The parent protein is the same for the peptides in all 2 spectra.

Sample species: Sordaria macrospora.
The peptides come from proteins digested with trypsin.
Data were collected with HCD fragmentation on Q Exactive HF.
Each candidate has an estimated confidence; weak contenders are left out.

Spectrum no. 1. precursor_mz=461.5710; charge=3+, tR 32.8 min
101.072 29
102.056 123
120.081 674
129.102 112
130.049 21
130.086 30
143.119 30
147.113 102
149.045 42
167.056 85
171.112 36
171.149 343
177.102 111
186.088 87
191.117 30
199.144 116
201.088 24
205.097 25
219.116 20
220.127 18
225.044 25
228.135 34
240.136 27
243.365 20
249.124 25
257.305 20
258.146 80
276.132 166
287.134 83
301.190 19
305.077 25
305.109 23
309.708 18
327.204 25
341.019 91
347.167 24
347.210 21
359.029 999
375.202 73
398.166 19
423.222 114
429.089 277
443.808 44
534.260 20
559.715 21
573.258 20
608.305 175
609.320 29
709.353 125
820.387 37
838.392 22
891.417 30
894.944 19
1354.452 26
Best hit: VVAGFAETGQFEK
Confidence: 0.99
Annotated peaks: immonium F 120.081; a2 171.149; y5 608.305; y6 709.353; immonium E 102.056; b2 199.144; y3 423.222; y1-18 129.102; y1 147.113; TGQ internal 287.134; y2-18 258.146; VAGF internal 375.202; y7-18 820.387; VAG internal 228.135; y1-17 130.086; y8-18 891.417; immonium Q 101.072; b4 327.204; y7 838.392; y4-17 534.260

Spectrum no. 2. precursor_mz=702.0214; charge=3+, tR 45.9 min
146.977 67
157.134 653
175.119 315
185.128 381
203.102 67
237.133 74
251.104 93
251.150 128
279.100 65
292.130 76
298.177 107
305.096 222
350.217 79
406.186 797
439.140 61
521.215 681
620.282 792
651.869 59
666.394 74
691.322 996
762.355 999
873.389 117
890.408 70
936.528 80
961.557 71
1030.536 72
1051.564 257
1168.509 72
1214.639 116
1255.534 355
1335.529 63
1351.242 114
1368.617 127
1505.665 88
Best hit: LATTLVHLSDYQAAVDC(cam)AR
Confidence: 0.99
Annotated peaks: y7 762.355; y6 691.322; y3 406.186; y5 620.282; y4 521.215; a2 157.134; b2 185.128; y11 1255.534; y1 175.119; HL internal 251.150; y12 1368.617; y8-17 873.389; b11 1214.639; DY-28 internal 251.104; y13 1505.665; LVH internal 350.217; YQ internal 292.130; VH internal 237.133; y10 1168.509; y8 890.408; TT internal 203.102; DY internal 279.100

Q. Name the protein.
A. Clathrin heavy chain (SMACR_05963, A0A8S8ZQY1).